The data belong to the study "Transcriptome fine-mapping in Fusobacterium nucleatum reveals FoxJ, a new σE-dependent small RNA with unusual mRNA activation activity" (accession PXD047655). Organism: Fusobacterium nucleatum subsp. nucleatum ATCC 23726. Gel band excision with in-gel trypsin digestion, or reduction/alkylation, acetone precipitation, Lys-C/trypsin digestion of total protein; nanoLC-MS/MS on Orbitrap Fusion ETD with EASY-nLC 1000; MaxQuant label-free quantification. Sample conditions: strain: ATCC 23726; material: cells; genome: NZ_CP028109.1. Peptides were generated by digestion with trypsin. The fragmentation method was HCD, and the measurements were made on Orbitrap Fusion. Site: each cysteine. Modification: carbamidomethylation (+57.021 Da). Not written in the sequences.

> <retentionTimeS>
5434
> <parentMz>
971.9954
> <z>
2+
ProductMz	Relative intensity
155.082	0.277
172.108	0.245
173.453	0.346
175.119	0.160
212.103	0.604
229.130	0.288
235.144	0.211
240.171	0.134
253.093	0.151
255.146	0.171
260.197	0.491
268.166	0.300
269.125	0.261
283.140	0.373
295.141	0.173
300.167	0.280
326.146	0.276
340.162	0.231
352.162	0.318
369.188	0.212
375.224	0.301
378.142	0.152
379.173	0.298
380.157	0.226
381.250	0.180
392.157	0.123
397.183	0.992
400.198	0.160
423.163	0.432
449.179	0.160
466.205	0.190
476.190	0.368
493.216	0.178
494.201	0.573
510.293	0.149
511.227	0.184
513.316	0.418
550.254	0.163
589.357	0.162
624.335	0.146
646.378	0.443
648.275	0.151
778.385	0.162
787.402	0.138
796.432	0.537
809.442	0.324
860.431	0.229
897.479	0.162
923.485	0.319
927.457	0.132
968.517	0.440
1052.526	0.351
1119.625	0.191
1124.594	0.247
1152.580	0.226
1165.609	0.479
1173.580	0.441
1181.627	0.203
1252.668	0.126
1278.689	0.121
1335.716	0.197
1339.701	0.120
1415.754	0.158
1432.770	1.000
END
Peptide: GGPGGANPGIIENYGTLDIK
Match confidence: high, 99%
Calculated monoisotopic mass: 1941.9796 Da
Intensity explained: 55%
Observed mass: 1941.976 Da
Order not fixed by the main ion series: G1-P3, T16-L17, I19-K20
Labelled peaks:
ion	m/z
int(GP)	155.082
b3+	212.103
y2+	260.197
int(PGI)	268.166
b4+	269.125
int(ANP)	283.140
b5+	326.146
int(GANP)	340.162
a6+	369.188
y3+	375.224
b6-H2O+	379.173
int(PGII)	381.250
b6+	397.183
b7-H2O+	493.216
b7-NH3+	494.201
int(PGIIE)	510.293
b7+	511.227
y5+	589.357
int(PGIIEN)	624.335
y6+	646.378
b9-NH3+	648.275
b10+	778.385
y7+	809.442
y8+	923.485
y9+	1052.526
y10+	1165.609
y11+	1278.689
y12+	1335.716
y13-NH3+	1415.754
y13+	1432.770